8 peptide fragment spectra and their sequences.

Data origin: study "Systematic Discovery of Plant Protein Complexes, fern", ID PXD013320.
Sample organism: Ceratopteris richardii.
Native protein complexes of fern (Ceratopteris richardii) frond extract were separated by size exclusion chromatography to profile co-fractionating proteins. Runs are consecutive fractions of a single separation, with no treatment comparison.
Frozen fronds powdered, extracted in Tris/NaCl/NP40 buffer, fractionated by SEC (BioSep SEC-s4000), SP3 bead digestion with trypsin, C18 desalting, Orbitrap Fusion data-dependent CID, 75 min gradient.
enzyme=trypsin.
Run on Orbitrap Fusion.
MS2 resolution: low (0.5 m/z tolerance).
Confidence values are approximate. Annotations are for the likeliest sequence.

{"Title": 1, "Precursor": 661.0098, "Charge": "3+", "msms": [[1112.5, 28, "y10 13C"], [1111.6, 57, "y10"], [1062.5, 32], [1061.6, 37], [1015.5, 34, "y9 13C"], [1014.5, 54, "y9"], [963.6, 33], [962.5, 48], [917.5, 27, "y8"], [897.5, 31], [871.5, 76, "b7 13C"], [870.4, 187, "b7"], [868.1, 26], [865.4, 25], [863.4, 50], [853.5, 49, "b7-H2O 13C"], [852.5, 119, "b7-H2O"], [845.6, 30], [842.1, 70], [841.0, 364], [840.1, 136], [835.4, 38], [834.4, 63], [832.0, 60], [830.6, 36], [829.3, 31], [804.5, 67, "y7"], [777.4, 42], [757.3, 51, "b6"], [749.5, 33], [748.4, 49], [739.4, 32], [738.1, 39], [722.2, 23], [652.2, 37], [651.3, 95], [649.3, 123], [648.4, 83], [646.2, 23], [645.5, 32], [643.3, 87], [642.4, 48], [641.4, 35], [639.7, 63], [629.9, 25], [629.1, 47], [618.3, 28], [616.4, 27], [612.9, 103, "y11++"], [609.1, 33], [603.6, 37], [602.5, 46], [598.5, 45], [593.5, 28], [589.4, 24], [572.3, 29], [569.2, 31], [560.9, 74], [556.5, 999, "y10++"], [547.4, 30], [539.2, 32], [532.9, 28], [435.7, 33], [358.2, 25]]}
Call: YETLSYLPPLTDEQIAK (90%)
Modifications: none
Calculated monoisotopic mass: 1980.0092 Da
Intensity explained: 42%
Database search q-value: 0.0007
Neutral mass: 1980.008 Da

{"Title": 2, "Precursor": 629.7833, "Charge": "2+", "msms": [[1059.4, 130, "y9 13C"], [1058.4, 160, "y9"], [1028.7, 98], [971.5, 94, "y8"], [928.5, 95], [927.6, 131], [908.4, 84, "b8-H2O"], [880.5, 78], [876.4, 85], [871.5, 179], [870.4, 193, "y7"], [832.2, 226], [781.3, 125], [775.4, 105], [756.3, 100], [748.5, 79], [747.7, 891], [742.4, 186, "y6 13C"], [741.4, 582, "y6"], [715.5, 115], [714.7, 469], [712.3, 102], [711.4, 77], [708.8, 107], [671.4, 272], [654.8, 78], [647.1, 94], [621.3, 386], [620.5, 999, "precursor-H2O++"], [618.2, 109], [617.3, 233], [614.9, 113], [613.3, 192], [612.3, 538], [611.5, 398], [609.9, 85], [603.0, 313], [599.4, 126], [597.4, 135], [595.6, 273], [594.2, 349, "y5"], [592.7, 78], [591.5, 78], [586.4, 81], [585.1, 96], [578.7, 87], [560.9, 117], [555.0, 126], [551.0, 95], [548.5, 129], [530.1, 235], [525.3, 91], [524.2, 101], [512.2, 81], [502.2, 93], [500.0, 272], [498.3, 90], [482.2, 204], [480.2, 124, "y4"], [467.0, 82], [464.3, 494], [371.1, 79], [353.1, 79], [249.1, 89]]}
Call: EASTEFNFADK (99%)
Modifications: none
Calculated monoisotopic mass: 1257.5513 Da
Intensity explained: 24%
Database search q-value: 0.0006
Neutral mass: 1257.552 Da

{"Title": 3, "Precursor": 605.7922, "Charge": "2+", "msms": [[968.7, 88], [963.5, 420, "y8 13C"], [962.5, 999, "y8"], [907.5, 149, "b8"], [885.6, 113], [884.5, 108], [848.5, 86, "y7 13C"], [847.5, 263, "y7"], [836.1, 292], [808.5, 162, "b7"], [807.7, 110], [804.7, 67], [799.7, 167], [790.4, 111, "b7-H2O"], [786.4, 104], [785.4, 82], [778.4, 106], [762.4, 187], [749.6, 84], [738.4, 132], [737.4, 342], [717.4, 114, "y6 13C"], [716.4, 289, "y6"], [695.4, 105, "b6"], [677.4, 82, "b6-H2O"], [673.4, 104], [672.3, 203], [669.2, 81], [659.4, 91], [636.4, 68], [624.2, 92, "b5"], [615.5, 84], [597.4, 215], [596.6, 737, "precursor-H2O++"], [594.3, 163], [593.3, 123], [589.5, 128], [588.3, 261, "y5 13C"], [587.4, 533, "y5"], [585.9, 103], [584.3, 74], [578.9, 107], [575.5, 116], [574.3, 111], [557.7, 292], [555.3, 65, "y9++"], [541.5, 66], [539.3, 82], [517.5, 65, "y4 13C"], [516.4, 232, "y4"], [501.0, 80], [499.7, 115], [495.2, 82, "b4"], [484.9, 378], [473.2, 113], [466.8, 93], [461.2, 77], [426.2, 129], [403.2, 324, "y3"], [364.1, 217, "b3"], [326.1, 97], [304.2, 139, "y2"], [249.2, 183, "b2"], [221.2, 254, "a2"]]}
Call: TFDMEALVER (99%)
Modifications: none
Calculated monoisotopic mass: 1209.5700 Da
Intensity explained: 53%
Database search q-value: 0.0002
Neutral mass: 1209.570 Da

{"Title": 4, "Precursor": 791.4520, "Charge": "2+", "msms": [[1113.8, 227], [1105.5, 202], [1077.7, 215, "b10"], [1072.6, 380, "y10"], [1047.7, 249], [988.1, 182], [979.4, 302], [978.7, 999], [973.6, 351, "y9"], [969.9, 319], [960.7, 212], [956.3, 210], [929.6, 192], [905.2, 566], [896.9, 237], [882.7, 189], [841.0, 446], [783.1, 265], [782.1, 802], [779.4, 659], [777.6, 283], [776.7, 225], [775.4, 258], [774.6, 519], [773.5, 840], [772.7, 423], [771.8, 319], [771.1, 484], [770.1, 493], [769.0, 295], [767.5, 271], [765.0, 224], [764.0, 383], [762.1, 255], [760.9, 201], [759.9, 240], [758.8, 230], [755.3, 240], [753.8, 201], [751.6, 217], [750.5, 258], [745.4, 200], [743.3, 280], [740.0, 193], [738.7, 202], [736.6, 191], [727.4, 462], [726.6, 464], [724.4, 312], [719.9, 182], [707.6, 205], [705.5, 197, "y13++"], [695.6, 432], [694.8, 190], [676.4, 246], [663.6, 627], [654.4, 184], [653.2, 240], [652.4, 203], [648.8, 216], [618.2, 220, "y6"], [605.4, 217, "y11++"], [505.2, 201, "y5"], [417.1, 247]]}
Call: TALSHVQNLITGVTK (90%)
Modifications: none
Calculated monoisotopic mass: 1580.8886 Da
Intensity explained: 9%
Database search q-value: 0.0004
Neutral mass: 1580.889 Da

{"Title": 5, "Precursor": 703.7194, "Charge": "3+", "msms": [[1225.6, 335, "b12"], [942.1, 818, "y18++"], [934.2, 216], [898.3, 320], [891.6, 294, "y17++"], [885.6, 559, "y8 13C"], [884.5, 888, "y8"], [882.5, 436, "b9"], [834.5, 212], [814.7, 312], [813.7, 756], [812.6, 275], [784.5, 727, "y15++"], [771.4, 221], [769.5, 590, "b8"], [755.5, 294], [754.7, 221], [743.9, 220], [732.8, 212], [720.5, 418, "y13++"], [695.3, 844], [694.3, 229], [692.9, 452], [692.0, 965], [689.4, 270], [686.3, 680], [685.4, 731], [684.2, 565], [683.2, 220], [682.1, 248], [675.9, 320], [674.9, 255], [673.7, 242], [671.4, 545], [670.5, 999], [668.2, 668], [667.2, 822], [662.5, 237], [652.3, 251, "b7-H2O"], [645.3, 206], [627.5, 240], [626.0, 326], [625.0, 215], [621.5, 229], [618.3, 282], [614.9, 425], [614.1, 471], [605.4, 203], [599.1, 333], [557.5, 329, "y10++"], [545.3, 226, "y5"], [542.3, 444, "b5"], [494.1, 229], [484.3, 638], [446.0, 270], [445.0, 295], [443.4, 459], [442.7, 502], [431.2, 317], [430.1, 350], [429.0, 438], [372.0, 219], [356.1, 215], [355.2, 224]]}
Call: LITDVGAVINNDPEIGDLLK (99%)
Modifications: none
Calculated monoisotopic mass: 2108.1365 Da
Intensity explained: 24%
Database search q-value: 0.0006
Neutral mass: 2108.136 Da

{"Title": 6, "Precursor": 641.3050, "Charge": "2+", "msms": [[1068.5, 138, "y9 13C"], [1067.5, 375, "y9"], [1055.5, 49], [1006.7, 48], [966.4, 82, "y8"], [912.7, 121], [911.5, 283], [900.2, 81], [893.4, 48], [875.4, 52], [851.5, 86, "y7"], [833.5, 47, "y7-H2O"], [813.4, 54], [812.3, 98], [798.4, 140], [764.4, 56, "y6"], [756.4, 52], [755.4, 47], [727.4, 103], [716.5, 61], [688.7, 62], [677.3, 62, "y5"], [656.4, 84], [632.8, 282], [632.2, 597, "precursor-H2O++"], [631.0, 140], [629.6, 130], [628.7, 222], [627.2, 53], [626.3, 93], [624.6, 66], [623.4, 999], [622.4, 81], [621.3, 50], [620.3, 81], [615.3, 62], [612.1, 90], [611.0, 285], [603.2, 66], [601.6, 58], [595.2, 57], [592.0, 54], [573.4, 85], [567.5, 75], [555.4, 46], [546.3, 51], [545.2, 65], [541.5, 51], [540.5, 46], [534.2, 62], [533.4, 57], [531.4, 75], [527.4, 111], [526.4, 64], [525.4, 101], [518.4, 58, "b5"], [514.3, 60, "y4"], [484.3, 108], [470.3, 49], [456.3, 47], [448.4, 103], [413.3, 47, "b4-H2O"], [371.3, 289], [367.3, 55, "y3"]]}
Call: ITTDSSYFYGK (99%)
Modifications: none
Calculated monoisotopic mass: 1280.5925 Da
Intensity explained: 22%
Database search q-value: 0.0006
Neutral mass: 1280.595 Da

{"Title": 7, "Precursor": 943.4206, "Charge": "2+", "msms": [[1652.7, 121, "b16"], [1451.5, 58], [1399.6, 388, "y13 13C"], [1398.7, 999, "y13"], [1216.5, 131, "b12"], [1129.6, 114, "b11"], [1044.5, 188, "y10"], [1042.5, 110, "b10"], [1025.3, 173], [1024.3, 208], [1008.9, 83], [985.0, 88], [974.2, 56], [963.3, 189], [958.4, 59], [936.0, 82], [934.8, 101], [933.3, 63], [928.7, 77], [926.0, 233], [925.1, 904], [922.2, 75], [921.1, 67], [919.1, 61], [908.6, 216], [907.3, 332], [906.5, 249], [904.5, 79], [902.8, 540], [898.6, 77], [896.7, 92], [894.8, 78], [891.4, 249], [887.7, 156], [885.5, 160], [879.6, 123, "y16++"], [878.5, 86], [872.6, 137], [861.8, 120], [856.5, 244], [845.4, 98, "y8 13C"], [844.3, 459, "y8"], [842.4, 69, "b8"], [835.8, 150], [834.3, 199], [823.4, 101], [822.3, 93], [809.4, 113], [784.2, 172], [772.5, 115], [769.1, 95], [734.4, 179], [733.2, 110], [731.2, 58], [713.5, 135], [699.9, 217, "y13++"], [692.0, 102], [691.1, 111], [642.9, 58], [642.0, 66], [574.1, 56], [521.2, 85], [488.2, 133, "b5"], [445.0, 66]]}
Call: GAETEPEQTVSSAYDSSK (90%)
Modifications: none
Calculated monoisotopic mass: 1884.8225 Da
Intensity explained: 30%
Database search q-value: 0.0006
Neutral mass: 1884.827 Da

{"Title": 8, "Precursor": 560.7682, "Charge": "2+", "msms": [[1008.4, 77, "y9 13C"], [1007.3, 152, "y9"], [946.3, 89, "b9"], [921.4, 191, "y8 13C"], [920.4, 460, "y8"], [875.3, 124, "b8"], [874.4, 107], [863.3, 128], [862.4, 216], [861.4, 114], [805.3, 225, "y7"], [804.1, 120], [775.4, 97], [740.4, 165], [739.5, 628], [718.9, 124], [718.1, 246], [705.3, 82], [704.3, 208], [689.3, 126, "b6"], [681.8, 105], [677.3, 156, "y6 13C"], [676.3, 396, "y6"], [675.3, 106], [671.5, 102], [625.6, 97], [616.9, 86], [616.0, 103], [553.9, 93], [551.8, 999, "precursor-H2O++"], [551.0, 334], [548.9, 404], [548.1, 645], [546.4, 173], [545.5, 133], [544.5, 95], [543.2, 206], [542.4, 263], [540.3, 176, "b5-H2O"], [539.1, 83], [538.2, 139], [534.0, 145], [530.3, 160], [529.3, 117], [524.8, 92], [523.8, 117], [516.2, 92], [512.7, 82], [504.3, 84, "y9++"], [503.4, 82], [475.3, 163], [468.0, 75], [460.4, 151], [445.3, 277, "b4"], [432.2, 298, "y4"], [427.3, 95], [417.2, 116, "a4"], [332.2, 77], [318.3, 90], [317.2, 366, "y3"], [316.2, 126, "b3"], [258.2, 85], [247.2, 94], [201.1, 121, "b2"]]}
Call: LSDELMDAAR (99%)
Modifications: none
Calculated monoisotopic mass: 1119.5230 Da
Intensity explained: 39%
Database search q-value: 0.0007
Neutral mass: 1119.522 Da